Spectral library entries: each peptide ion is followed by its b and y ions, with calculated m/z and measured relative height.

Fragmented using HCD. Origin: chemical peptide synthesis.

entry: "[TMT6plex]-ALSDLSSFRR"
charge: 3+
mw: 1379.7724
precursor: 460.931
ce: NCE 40
msms:
  166.114: 10  # y2 2+
  175.119: 500  # y1
  239.648: 30  # y3 2+
  283.164: 50  # y4 2+
  301.207: 340  # b1
  326.680: 80  # y5 2+
  331.220: 10  # y2
  383.222: 450  # y6 2+
  414.291: 240  # b2
  440.735: 20  # y7 2+
  484.251: 40  # y8 2+
  501.323: 180  # b3
  540.793: 50  # y9 2+
  565.320: 50  # y4
  603.838: 30  # b9 2+
  616.350: 1000  # b4
  652.353: 80  # y5
  729.434: 50  # b5
  765.437: 30  # y6
  816.466: 20  # b6
  880.464: 10  # y7
  967.496: 20  # y8

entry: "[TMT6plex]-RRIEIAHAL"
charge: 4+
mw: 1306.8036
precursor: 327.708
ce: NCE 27
msms:
  132.102: 300  # y1
  181.462: 30  # b2 3+
  203.139: 150  # y2
  262.171: 180  # b4 3+
  271.690: 30  # b2 2+
  299.866: 60  # b5 3+
  323.545: 220  # b6 3+
  340.198: 10  # y3
  369.231: 360  # b7 3+
  392.753: 340  # b4 2+
  392.910: 20  # b8 3+
  411.235: 20  # y4
  449.295: 250  # b5 2+
  484.814: 1000  # b6 2+
  553.343: 110  # b7 2+

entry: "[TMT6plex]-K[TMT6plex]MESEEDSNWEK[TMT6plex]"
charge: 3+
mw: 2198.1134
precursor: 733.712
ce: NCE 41
msms:
  294.218: 170  # b1 2+
  359.738: 110  # b2 2+
  376.276: 1000  # y1
  403.224: 50  # y4 2+
  424.259: 340  # b3 2+
  467.775: 180  # b4 2+
  505.318: 720  # y2
  532.297: 320  # b5 2+
  587.428: 180  # b1
  596.818: 200  # b6 2+
  654.331: 840  # b7 2+
  691.398: 380  # y3
  697.847: 150  # b8 2+
  718.469: 50  # b2
  754.869: 220  # b9 2+
  805.441: 190  # y4
  847.511: 110  # b3
  892.473: 270  # y5
  934.543: 70  # b4
  1007.500: 110  # y6
  1063.586: 100  # b5
  1192.628: 80  # b6
  1307.655: 240  # b7
  1352.617: 70  # y9
  1508.730: 80  # b9

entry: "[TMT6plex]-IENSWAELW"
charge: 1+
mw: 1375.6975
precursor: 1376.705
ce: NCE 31
msms:
  343.254: 130  # b1
  472.297: 200  # b2
  586.340: 200  # b3
  673.372: 400  # b4
  859.451: 340  # b5
  930.488: 470  # b6
  1059.531: 1000  # b7
  1172.615: 490  # b8

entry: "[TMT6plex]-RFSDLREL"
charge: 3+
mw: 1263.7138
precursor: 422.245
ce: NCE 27
msms:
  132.102: 90  # y1
  193.639: 90  # b1 2+
  265.668: 10  # y4 2+
  267.173: 30  # b2 2+
  310.690: 20  # b3 2+
  368.203: 1000  # b4 2+
  417.246: 220  # y3
  424.745: 90  # b5 2+
  530.330: 560  # y4
  645.357: 120  # y5
  732.389: 60  # y6
  879.457: 40  # y7

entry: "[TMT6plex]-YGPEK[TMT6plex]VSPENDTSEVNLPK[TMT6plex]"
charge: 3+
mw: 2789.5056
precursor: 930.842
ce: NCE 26
msms:
  393.234: 125  # b1
  473.328: 1000  # y2
  566.842: 250  # b6 2+
  586.413: 125  # y3
  610.358: 375  # b7 2+
  700.456: 250  # y4
  723.406: 125  # b9 2+
  799.524: 125  # y5
  837.941: 500  # b11 2+
  888.464: 125  # b12 2+
  996.502: 250  # b14 2+
  1046.036: 250  # b15 2+
  1103.057: 250  # b16 2+
  1159.599: 250  # b17 2+

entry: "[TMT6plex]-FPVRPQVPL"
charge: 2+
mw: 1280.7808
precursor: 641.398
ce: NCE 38
msms:
  229.155: 1000  # y2
  328.223: 60  # y3
  365.234: 100  # b4 2+
  377.239: 850  # b1
  413.760: 30  # b5 2+
  474.291: 40  # b2
  477.790: 290  # b6 2+
  527.324: 180  # b7 2+
  553.334: 60  # y5
  573.360: 140  # b3
  575.850: 80  # b8 2+
  709.436: 30  # y6
  729.461: 60  # b4
  808.504: 30  # y7
  826.514: 10  # b5
  905.557: 830  # y8
  954.572: 30  # b6
  1053.641: 160  # b7

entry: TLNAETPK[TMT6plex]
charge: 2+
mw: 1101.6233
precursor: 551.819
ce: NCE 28
msms:
  215.139: 150  # b2
  329.182: 140  # b3
  352.213: 10  # y4 2+
  376.276: 70  # y1
  400.219: 120  # b4
  444.753: 70  # y6 2+
  473.328: 1000  # y2
  529.262: 80  # b5
  574.376: 470  # y3
  630.309: 70  # b6
  703.419: 310  # y4
  774.456: 160  # y5
  888.499: 130  # y6

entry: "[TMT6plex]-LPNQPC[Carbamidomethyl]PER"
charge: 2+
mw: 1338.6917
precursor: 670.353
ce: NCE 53
msms:
  175.119: 720  # y1
  281.126: 20  # y4 2+
  304.162: 30  # y2
  343.254: 1000  # b1
  401.214: 210  # y3
  440.307: 40  # b2
  554.350: 170  # b3
  561.245: 30  # y4
  658.298: 110  # y5
  682.409: 60  # b4
  900.399: 20  # y7
  997.452: 40  # y8

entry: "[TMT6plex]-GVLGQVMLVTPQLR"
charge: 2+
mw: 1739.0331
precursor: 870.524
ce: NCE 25
msms:
  175.119: 610  # y1
  287.192: 170  # b1
  288.203: 50  # y2
  386.260: 950  # b2
  499.344: 1000  # b3
  513.314: 710  # y4
  556.366: 260  # b4
  614.362: 920  # y5
  684.424: 520  # b5
  713.430: 370  # y6
  783.493: 600  # b6
  826.515: 330  # y7
  914.533: 310  # b7
  957.555: 450  # y8
  1027.617: 260  # b8
  1056.623: 250  # y9
  1126.686: 470  # b9
  1184.682: 120  # y10
  1227.733: 410  # b10
  1241.703: 420  # y11
  1453.856: 50  # y13